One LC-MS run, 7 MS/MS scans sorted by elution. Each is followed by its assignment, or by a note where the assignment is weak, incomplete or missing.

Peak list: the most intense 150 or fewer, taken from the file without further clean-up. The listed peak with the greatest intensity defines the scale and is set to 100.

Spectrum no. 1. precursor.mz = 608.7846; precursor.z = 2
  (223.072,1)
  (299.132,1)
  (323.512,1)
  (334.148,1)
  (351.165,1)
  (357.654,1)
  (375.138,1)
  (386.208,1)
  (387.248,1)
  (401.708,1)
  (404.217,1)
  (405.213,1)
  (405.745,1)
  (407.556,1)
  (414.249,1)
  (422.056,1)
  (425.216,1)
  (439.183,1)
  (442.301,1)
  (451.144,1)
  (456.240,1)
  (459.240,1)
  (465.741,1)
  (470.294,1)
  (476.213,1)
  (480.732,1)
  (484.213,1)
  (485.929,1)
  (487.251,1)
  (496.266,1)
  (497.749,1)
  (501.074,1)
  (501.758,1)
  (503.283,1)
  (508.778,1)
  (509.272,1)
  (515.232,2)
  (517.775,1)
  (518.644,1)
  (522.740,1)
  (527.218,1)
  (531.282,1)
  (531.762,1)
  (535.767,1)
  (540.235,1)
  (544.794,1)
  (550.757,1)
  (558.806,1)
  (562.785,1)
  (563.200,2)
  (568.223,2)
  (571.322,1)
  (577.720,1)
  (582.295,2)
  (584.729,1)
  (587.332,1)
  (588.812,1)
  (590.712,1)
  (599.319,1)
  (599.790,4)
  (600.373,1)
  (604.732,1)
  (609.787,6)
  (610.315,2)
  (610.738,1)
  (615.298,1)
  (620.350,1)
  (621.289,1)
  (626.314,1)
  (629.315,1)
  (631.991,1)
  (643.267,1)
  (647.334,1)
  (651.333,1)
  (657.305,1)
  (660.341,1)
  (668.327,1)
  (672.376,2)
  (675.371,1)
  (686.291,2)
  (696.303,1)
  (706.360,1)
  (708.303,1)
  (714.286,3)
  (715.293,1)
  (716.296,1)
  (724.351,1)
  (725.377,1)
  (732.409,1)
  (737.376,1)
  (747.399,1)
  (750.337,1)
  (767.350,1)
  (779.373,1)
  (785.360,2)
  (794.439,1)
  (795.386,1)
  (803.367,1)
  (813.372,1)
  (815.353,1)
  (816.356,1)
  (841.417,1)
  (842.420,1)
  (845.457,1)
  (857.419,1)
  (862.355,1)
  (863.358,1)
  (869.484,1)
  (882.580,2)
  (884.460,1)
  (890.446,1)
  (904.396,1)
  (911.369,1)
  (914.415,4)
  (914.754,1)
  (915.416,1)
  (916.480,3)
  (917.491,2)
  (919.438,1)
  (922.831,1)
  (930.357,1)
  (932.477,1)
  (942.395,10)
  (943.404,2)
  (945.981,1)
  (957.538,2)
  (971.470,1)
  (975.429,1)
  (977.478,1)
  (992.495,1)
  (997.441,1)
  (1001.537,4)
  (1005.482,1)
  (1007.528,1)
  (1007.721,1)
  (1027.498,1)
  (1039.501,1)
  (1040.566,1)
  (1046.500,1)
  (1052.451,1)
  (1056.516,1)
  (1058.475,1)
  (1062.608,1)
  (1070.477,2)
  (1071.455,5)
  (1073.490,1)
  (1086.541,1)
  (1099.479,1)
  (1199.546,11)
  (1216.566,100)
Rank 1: C[Pyro-carbamidomethyl]EGRVEVEQK (0.35); or anything else (0.65)
Precursor neutral mass: 1215.555 Da
Peak identities: 404.22 [y3], 503.28 [y4], 714.29 [b6], 357.65 [b6^2], 813.37 [b7], 942.40 [b8], 1070.48 [b9], 386.21 [y3-H2O], 615.30 [y5-NH3], 869.48 [y7-H2O], 1056.52 [y9-NH3], 568.22 [b5-NH3], 1052.45 [b9-H2O], 527.22 [b9-NH3^2], 686.29 [a6], 785.36 [a7], 599.79 [precursor-H2O^2], 1216.57 [precursor], 715.29 [b6 iso1], 716.30 [b6 iso2], 943.40 [b8 iso1]

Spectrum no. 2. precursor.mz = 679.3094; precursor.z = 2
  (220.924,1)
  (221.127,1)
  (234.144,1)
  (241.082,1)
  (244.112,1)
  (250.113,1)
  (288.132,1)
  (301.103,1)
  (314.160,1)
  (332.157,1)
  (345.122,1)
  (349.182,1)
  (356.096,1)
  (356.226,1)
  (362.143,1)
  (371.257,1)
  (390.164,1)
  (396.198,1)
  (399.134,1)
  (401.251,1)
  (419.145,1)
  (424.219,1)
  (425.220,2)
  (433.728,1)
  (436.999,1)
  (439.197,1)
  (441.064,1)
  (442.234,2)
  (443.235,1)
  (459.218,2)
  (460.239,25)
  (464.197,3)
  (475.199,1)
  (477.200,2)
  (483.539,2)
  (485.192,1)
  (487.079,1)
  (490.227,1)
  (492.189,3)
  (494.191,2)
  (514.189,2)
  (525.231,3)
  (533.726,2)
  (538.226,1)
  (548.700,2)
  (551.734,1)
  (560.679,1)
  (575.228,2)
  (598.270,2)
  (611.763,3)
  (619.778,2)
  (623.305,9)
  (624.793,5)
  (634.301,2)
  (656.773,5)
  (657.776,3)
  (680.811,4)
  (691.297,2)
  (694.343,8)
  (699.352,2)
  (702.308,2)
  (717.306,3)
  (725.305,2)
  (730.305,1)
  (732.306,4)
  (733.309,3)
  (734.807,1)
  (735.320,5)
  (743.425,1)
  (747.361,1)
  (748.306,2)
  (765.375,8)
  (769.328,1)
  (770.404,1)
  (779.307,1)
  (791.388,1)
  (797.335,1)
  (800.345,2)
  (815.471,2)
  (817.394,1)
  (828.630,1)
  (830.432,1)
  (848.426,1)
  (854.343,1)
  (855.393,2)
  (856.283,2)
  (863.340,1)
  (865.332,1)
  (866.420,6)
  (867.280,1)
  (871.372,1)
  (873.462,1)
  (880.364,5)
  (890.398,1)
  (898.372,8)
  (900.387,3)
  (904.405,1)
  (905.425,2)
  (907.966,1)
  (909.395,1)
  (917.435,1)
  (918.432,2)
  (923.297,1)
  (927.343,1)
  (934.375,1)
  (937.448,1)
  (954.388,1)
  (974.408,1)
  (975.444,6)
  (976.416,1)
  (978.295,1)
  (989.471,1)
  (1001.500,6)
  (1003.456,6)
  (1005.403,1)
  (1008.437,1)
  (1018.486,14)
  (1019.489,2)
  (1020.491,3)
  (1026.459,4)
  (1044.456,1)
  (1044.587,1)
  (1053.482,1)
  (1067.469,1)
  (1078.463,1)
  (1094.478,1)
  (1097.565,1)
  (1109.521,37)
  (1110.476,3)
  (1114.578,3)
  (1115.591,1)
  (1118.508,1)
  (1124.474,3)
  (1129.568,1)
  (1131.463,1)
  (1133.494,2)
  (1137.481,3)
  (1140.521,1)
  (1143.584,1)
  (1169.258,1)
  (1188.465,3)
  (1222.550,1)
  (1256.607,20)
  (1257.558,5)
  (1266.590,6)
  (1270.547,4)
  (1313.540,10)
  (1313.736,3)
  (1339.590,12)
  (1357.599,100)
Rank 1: T[Dehydrated]FTC[Carbamidomethyl]TAAYPESK (0.70); or TFT[Dehydrated]C[Carbamidomethyl]TAAYPESK (0.15)
Same sequence; the site is what is uncertain.
From protein: Immunoglobulin heavy constant alpha 1 (IGHA1, P01876)
Species: Homo sapiens
Precursor neutral mass: 1356.604 Da
Peak identities, taking the likeliest candidate: 234.14 [y2], 460.24 [y4], 623.31 [y5], 694.34 [y6], 765.38 [y7], 866.42 [y8], 1026.46 [y9], 332.16 [b3], 492.19 [b4], 735.32 [b7], 898.37 [b8], 1124.47 [b10], 442.23 [y4-H2O], 747.36 [y7-H2O], 848.43 [y8-H2O], 1008.44 [y9-H2O], 1110.48 [y10-NH3], 1257.56 [y11-NH3], 575.23 [b5-H2O], 717.31 [b7-H2O], 880.36 [b8-H2O], 464.20 [a4], 1357.60 [precursor], 390.16 [internal-YPE], 477.20 [internal-YPES], 443.24 [y4-H2O iso1]

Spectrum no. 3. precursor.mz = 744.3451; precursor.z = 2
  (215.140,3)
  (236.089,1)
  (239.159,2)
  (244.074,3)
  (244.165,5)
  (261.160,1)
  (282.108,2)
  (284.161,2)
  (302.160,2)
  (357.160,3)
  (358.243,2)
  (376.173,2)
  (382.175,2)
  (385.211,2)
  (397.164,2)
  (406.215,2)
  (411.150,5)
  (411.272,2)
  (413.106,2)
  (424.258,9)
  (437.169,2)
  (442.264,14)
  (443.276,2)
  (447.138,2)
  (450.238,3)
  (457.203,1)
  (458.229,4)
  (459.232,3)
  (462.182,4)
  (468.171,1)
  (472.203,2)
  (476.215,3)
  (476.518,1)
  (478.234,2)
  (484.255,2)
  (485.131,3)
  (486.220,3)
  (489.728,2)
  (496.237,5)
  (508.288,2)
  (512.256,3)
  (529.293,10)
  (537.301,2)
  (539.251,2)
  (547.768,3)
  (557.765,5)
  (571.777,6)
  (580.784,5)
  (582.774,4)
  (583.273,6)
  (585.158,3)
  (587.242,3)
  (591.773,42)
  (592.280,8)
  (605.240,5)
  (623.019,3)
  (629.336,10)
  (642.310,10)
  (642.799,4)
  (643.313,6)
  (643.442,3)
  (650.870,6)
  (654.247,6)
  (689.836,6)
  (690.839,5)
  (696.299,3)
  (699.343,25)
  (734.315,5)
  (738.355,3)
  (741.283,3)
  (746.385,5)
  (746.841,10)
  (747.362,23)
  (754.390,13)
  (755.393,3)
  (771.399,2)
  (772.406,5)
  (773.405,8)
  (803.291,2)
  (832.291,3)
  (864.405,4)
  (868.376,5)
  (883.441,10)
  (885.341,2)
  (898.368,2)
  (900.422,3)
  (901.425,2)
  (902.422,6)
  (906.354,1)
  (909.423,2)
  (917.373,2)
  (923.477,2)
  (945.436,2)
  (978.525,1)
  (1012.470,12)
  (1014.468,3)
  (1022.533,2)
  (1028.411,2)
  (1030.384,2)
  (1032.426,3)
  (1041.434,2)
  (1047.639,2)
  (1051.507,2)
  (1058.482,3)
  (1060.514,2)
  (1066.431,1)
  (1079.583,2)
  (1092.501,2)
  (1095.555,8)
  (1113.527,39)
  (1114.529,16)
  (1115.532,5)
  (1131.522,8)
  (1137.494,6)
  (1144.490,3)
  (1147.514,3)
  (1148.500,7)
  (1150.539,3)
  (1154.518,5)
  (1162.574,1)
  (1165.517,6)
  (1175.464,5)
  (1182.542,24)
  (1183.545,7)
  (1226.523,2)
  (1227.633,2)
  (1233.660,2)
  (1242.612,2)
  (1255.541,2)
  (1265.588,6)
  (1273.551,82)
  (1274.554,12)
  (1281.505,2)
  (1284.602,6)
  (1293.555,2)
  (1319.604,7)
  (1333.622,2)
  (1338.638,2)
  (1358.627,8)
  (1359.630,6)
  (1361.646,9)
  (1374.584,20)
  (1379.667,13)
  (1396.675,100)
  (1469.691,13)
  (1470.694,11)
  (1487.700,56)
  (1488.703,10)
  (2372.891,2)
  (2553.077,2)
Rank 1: ITC[Carbamidomethyl]TEE[Dehydrated]GWSPTPK (0.45); or ITC[Carbamidomethyl]TE[Dehydrated]EGWSPTPK (0.25); or ITC[Carbamidomethyl]TEEGWS[Dehydrated]PTPK (0.10); or anything else (0.20)
Same sequence; the site is what is uncertain.
Precursor neutral mass: 1486.676 Da
Peak identities, taking the likeliest candidate: 244.17 [y2], 442.26 [y4], 529.29 [y5], 772.41 [y7], 883.44 [y8], 1012.47 [y9], 1113.53 [y10], 1273.55 [y11], 1374.58 [y12], 215.14 [b2], 476.22 [b4], 424.26 [y4-H2O], 754.39 [y7-H2O], 1255.54 [y11-H2O], 357.16 [b3-H2O], 587.24 [b5-H2O], 1028.41 [b9-H2O], 1226.52 [b11-H2O], 755.39 [y7-H2O iso1], 1114.53 [y10 iso1], 1115.53 [y10 iso2], 1274.55 [y11 iso1]

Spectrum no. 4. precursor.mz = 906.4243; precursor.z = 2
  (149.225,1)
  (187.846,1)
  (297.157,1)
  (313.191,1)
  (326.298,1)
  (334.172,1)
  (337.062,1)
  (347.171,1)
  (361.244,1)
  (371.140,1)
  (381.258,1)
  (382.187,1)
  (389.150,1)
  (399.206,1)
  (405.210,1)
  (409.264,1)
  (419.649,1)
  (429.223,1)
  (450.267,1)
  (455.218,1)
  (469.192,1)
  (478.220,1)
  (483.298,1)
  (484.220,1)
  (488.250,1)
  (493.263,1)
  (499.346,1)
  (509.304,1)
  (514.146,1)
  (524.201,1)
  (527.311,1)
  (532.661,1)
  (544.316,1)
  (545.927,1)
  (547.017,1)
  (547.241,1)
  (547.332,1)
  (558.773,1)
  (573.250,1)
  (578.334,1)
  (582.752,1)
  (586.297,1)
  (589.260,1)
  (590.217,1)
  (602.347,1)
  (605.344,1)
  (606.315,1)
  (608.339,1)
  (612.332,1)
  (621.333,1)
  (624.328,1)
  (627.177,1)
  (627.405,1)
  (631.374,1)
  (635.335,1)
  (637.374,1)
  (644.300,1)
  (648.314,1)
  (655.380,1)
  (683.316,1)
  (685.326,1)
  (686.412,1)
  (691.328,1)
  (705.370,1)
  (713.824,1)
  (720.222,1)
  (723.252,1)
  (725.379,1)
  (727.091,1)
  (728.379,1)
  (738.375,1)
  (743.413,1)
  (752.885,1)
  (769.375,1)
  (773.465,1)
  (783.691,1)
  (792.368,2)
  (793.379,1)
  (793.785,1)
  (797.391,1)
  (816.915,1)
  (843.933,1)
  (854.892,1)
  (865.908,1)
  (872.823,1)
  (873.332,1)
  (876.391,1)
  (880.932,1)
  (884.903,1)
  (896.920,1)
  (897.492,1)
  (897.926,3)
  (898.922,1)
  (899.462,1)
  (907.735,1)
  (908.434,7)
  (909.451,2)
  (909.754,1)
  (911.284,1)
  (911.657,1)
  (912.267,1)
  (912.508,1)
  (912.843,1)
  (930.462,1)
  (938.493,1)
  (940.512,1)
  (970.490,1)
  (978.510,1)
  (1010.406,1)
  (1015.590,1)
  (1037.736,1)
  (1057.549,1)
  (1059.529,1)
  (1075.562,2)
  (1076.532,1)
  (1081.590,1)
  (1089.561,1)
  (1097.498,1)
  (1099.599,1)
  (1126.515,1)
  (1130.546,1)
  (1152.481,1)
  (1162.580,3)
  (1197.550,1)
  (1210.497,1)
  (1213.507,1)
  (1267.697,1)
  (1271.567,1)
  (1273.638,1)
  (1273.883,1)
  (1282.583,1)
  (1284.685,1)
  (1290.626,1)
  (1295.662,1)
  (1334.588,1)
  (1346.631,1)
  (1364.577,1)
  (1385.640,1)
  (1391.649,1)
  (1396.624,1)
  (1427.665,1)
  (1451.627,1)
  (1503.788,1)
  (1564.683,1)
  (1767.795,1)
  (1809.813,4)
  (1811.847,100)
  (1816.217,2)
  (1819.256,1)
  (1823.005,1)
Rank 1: DIC[Carbamidomethyl]EEQVNSLPGSITK with a sodium ion in place of a proton (+21.982 Da) (unlocalised) (0.40); or anything else (0.60)
Precursor neutral mass: 1810.834 Da
Peak identities: 361.24 [y3], 602.35 [y6], 1015.59 [y10], 792.37 [y14^2], 389.15 [b3], 1010.41 [b8], 1210.50 [b10], 1364.58 [b12], 1451.63 [b13], 1564.68 [b14], 371.14 [b3-H2O], 897.93 [precursor-NH3^2], 1811.85 [precursor]

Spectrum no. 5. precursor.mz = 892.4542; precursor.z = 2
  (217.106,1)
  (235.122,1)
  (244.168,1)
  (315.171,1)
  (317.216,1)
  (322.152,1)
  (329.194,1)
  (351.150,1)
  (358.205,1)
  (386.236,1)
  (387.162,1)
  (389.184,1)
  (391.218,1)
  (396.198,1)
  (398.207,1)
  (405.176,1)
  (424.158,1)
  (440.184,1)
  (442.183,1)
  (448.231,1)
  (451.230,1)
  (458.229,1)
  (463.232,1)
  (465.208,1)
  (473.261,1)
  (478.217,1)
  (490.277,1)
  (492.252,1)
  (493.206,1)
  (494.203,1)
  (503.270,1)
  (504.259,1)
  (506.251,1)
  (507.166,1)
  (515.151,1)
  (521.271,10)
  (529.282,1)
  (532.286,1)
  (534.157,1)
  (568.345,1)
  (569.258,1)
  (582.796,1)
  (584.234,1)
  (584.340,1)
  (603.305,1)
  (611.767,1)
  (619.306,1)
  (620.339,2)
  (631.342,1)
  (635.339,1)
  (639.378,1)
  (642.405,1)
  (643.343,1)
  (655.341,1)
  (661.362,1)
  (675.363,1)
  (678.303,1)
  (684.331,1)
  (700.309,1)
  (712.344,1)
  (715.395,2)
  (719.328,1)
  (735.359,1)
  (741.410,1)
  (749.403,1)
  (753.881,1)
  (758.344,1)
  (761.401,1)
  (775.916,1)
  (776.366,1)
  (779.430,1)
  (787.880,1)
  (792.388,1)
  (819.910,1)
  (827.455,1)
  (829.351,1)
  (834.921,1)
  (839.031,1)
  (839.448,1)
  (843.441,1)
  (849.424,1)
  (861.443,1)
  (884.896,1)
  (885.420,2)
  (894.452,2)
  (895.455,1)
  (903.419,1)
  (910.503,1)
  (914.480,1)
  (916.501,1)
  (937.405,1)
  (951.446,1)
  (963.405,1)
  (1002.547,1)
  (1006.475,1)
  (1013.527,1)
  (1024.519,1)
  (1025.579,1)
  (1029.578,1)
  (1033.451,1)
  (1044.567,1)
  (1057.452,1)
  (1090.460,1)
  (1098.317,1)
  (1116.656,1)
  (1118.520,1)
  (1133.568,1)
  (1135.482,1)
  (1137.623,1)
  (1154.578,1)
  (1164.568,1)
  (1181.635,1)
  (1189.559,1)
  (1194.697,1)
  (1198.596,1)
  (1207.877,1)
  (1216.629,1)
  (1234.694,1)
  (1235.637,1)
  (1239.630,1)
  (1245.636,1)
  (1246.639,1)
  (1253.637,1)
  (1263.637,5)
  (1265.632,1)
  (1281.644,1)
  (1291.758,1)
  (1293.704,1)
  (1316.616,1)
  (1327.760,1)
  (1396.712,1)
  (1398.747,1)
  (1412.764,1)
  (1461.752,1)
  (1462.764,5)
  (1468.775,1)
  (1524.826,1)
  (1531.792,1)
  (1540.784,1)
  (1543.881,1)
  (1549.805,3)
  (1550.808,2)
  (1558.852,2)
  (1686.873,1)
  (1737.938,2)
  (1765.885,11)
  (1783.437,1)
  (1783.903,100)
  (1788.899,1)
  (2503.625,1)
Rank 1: PHSPIVEEFQVPYNK (0.90)
From protein: Complement C1s subcomponent (C1S, P09871)
Species: Homo sapiens
Precursor neutral mass: 1782.894 Da
Termini: one end was not made by the enzyme
Residues whose order the peaks leave open: P1-H2, P4-I5, V6-E7, F9-Q10, P12-K15
Peak identities: 521.27 [y4], 620.34 [y5], 448.23 [y7^2], 1024.52 [y8], 1462.76 [y12], 1549.81 [y13], 235.12 [b2], 322.15 [b3], 532.29 [b5], 1164.57 [b10], 582.80 [b10^2], 1263.64 [b11], 603.31 [y5-NH3], 1531.79 [y13-H2O], 834.92 [y14-H2O^2], 217.11 [b2-H2O], 1245.64 [b11-H2O], 1235.64 [a11], 1783.90 [precursor], 1246.64 [b11-H2O iso1], 1550.81 [y13 iso1]

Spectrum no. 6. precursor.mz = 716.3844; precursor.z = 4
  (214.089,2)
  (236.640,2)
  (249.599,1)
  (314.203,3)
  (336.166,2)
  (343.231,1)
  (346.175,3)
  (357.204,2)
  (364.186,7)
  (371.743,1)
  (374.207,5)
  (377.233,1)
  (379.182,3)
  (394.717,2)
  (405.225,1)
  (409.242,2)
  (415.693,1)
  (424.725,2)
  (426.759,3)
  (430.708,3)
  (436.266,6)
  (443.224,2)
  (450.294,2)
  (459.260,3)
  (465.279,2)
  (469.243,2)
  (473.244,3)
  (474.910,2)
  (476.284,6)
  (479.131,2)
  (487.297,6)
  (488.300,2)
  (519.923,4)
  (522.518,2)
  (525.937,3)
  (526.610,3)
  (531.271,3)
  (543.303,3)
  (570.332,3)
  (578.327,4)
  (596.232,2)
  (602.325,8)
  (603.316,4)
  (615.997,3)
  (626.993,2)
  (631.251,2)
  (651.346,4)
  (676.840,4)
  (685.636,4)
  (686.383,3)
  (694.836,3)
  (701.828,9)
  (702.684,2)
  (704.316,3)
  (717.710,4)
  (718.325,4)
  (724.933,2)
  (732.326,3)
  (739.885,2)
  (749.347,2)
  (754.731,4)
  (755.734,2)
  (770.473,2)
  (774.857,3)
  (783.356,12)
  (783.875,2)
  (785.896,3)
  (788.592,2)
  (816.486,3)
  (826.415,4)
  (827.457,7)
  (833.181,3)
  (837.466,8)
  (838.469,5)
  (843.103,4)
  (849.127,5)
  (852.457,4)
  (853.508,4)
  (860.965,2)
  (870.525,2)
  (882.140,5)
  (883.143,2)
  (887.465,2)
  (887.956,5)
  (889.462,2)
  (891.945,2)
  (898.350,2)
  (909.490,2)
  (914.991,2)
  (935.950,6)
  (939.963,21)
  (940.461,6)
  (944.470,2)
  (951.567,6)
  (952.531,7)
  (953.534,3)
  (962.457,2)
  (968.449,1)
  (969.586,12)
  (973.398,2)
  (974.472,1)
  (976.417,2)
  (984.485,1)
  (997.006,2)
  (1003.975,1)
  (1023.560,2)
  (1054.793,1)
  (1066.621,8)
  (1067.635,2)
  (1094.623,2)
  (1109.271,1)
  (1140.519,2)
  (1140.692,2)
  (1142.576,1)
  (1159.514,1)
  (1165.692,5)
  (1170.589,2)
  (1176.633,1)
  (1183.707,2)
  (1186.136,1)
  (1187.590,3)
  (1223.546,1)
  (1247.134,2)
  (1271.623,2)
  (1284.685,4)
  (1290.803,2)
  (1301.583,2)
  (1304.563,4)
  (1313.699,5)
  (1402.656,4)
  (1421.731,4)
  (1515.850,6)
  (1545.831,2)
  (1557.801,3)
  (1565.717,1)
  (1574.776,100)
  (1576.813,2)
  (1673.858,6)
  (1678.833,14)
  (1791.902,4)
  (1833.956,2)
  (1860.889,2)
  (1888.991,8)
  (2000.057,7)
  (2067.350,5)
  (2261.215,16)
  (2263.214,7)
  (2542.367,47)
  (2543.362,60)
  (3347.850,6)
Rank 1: ITPGKPYILTVPGH[Carbamidomethyl]LDEMQLDIQAR (0.10); or ITPGKPYILTVPGHLDEM[Carbamidomethyl]QLDIQAR (0.10); or ITPGKPYILTVPGHLD[Carbamidomethyl]EMQLDIQAR (0.10); or ITPGKPYILTVPGHLDE[Carbamidomethyl]MQLDIQAR (0.05); or anything else (0.65)
Same sequence; the site is what is uncertain.
Precursor neutral mass: 2861.508 Da
Peak identities, taking the likeliest candidate: 374.21 [y3], 487.30 [y4], 602.33 [y5], 997.01 [y17^2], 1183.71 [b11], 1888.99 [b17], 2261.22 [b20], 1565.72 [y13-NH3], 783.36 [y13-NH3^2], 426.76 [b8-H2O^2], 1066.62 [b10-H2O], 1165.69 [b11-H2O], 488.30 [y4 iso1]

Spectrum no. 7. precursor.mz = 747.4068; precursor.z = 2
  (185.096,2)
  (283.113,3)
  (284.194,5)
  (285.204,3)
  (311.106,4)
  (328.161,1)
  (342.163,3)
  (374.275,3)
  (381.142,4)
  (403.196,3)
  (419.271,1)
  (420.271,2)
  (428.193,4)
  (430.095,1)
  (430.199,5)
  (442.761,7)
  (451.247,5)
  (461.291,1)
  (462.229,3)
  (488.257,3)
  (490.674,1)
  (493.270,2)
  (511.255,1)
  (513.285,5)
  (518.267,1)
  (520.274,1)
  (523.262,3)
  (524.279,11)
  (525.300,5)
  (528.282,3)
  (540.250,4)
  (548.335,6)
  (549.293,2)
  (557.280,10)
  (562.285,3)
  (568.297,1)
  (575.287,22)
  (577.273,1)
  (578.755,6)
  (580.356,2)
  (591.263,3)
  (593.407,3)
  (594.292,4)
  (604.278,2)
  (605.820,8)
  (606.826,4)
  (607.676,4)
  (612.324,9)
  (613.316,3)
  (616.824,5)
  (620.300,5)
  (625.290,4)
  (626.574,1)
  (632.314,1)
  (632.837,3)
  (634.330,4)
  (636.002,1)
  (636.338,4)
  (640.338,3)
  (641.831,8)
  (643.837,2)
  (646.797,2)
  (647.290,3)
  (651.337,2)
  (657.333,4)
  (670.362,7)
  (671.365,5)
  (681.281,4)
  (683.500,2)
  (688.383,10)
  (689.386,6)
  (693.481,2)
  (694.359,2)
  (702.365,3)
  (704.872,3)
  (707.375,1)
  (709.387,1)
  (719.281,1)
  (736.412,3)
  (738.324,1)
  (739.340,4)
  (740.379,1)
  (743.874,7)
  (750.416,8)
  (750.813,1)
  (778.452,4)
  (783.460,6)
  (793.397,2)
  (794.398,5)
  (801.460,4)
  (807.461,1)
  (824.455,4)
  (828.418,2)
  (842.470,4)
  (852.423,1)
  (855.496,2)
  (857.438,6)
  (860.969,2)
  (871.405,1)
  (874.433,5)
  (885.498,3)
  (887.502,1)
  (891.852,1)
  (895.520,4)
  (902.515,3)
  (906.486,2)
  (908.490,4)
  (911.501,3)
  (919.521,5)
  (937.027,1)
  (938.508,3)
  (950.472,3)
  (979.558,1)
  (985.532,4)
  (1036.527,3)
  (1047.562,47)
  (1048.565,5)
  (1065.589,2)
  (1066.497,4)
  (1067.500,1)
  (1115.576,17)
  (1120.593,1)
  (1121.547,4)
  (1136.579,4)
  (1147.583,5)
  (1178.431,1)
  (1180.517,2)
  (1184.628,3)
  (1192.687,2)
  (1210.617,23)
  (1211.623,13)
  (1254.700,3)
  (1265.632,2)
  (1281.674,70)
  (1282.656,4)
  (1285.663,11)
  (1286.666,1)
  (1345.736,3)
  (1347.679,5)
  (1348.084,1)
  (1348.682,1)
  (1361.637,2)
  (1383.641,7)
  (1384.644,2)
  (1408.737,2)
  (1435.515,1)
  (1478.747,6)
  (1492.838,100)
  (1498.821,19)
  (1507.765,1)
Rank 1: LVAYYT[Dehydrated]LIGASGQR (0.30); or anything else (0.70)
Precursor neutral mass: 1492.799 Da
Peak identities: 518.27 [y5], 575.29 [y6], 688.38 [y7], 801.46 [y8], 1047.56 [y10], 524.28 [y10^2], 1210.62 [y11], 605.82 [y11^2], 1281.67 [y12], 284.19 [b3], 919.52 [b8], 430.20 [y4-NH3], 557.28 [y6-H2O], 670.36 [y7-H2O], 783.46 [y8-H2O], 671.37 [y7-H2O iso1], 689.39 [y7 iso1], 1048.57 [y10 iso1], 1211.62 [y11 iso1]

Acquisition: The sample originates from Homo sapiens. The study asks which factors drive structural valve deterioration of bioprosthetic heart valves fixed with ethylene glycol diglycidyl ether (EGDE) instead of glutaraldehyde. Proteomes of EGDE-treated bioprosthetic valves explanted because of structural valve deterioration were compared with native aortic valves excised for calcific aortic valve disease. Proteins were digested with trypsin. Tandem mass spectra were obtained on maXis.